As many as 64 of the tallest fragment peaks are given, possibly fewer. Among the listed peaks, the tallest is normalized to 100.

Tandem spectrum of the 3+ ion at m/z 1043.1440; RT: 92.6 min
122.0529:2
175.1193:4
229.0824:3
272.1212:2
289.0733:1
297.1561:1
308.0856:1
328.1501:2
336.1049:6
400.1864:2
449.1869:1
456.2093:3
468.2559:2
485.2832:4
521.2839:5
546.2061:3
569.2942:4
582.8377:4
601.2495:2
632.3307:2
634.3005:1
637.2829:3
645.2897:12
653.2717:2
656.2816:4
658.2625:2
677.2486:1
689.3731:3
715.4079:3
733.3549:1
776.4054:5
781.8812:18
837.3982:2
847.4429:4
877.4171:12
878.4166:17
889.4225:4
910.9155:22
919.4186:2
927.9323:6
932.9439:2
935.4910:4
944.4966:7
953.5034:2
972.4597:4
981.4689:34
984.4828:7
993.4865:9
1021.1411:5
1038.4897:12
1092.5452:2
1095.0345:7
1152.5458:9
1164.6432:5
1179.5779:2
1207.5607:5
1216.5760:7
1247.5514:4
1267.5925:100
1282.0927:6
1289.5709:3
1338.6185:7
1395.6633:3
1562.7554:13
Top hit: MGM(+15.99)LNMQDLNPSSQPQASSSKPSGDQFAR via the M+2 peak
Match confidence: 65%
Alternative assignments: M(+15.99)GMLNMQDLNPSSQPQASSSKPSGDQFAR via the M+2 peak (prob. 30%)
The doubt is over which residue is modified.
Observed mass: 3126.410 Da (M+2 peak)
What each peak is (best match): y1 = 175.1193; int(PQA) = 297.1561; b3 = 336.1049; b4 = 449.1869; y4 = 521.2839; b5-NH3 = 546.2061; b6-NH3 = 677.2486; y14++ = 733.3549; y15++ = 781.8812; y16-NH3++ = 837.3982; y8 = 877.4171; y8 isotope = 878.4166; y17++ = 889.4225; y18++ = 932.9439; y19-H2O++ = 972.4597; y19++ = 981.4689; precursor-CH4SO+++ = 1021.1411; y20++ = 1038.4897; y10 = 1092.5452; y21++ = 1095.0345; y22++ = 1152.5458; y11 = 1179.5779; y23-H2O++ = 1207.5607; y23++ = 1216.5760; y24++ = 1282.0927; y26++ = 1395.6633; y15 = 1562.7554

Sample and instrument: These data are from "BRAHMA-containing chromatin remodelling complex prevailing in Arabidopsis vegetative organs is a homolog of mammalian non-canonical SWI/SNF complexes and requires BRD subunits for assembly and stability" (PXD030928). Source species: Arabidopsis thaliana. Recorded for this sample: strain: Col-0; extract: GFP-Trap immunoprecipitate, on-bead tryptic digest. Digestion enzyme: trypsin. Spectrometer: Orbitrap Exploris 480.